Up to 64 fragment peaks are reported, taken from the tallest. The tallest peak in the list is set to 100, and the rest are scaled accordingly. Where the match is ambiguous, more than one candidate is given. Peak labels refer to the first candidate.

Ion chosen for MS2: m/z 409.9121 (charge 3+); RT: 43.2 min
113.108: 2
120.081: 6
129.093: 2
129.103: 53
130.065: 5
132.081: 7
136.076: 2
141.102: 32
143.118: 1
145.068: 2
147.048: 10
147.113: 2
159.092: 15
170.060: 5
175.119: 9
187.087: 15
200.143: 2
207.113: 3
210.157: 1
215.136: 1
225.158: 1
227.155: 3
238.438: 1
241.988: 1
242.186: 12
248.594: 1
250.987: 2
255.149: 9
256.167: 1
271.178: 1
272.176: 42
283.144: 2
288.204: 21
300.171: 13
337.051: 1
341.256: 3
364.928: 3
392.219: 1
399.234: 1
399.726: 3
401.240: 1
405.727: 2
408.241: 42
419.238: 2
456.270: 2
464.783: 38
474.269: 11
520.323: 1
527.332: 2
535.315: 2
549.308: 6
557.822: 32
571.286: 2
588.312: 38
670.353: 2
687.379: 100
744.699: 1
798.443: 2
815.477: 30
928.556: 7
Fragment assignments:
175.119 → y(1)
288.204 → y(2)
474.269 → y(4)
588.312 → y(5)
687.379 → y(6)
815.477 → y(7)
408.241 → y(7)++
928.556 → y(8)
464.783 → y(8)++
557.822 → y(9)++
300.171 → b(2)
271.178 → b(4)++
399.234 → y(3)-H2O
571.286 → y(5)-NH3
670.353 → y(6)-NH3
798.443 → y(7)-NH3
399.726 → y(7)-NH3++
456.270 → y(8)-NH3++
549.308 → y(9)-NH3++
272.176 → a(2)
242.186 → internal-LK
341.256 → internal-LKV
527.332 → internal-WLKV
159.092 → imm. W
Suggested sequence: LWLKVNGELR - very high
Mods: none
Molecular formula: C57H94N16O14
Bonds covered: 8 of 9
Source protein: Oxaloacetate tautomerase FAHD1, mitochondrial (FAHD1, Q6P587)
Position in protein: 145-154
Organism: Homo sapiens
Precursor neutral mass: 1226.714 Da
Order taken from the database: G7-E8

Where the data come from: The sample was prepared from Homo sapiens. Digestion enzyme: trypsin. The technique used to fragment the peptides was HCD.